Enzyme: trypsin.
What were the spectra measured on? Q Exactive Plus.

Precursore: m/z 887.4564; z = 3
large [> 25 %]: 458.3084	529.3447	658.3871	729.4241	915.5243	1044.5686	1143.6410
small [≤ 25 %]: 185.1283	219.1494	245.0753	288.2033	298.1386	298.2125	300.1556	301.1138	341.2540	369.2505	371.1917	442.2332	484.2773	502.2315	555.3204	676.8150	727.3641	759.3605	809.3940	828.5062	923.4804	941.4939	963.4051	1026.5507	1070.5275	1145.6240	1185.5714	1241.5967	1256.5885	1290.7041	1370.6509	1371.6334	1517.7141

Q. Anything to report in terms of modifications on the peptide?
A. The answer is no.

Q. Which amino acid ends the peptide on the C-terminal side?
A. R (arginine).

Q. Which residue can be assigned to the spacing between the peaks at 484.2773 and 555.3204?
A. The spacing comes out at 71.0431. That corresponds to alanine (A), residue mass 71.0371.

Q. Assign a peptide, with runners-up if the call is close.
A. LALADAGDTIEDANFVESVAEAGILR (confidence 0.99)

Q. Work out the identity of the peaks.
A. 729.4241 is y(7) | 1044.5686 is y(10) | 915.5243 is y(9) | 658.3871 is y(6) | 1143.6410 is y(11) | 458.3084 is y(4) | 529.3447 is y(5) | 1370.6509 is b(14) | 185.1283 is b(2) | 298.2125 is b(3) | 941.4939 is b(10) | 1517.7141 is b(15) | 727.3641 is b(8) | 1185.5714 is b(12) | 555.3204 is b(6) | 1026.5507 is y(10)-H2O | 1290.7041 is y(12) | 300.1556 is int. LAD | 923.4804 is b(10)-H2O | 1070.5275 is b(11) | 1256.5885 is b(13) | 369.2505 is b(4) | 288.2033 is y(2) | 301.1138 is int. DAN | 245.0753 is int. ED | 341.2540 is a(4) | 371.1917 is int. ALAD | 484.2773 is b(5)